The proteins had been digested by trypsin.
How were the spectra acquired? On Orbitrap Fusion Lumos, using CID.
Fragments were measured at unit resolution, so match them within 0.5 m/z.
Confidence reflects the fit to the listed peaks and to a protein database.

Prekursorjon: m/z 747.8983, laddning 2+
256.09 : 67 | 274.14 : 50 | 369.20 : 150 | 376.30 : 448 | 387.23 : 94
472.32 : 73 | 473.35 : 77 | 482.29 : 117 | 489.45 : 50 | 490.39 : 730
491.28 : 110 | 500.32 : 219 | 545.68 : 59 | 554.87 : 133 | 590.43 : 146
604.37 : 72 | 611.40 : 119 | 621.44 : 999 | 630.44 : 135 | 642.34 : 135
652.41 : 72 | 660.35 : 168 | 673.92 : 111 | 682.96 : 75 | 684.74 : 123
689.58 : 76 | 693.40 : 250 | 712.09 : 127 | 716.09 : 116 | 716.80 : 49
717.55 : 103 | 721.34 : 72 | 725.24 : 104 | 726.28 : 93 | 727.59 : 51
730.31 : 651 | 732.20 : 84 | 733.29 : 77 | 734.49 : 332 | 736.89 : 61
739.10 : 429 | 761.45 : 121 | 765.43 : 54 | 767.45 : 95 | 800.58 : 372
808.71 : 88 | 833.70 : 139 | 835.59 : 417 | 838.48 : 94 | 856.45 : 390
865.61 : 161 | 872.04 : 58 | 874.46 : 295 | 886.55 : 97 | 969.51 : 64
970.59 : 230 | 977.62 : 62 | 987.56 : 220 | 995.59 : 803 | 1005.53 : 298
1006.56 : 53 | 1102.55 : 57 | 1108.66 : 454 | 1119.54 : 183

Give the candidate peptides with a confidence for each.
DGTILC[Carbamidomethyl]TLMNK[TMT6plex]
How sure: 99%
Other possibilities: n/a

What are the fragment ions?
256.09 (b3-H2O+); 274.14 (b3+); 369.20 (b4-H2O+); 376.30 (y1+); 387.23 (b4+); 473.35 (y2-NH3+); 482.29 (b5-H2O+); 489.45 (y6-H2O++); 490.39 (y2+); 491.28 (y2+ 13C); 500.32 (b5+); 554.87 (y7++); 604.37 (y3-NH3+); 611.40 (y8++); 621.44 (y3+); 642.34 (b6-H2O+); 660.35 (b6+); 717.55 (y4-NH3+); 734.49 (y4+); 739.10 (p-H2O++); 761.45 (b7+); 835.59 (y5+); 856.45 (b8-H2O+); 874.46 (b8+); 987.56 (b9-H2O+); 995.59 (y6+); 1005.53 (b9+); 1006.56 (b9+ 13C); 1102.55 (b10-NH3+); 1108.66 (y7+); 1119.54 (b10+)

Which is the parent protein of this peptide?
Calponin-2 (CNN2, Q99439), residues 56 to 66.

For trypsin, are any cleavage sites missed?
Zero.

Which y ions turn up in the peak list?
y1, y2, y3, y4, y5, y6, y7 and y8.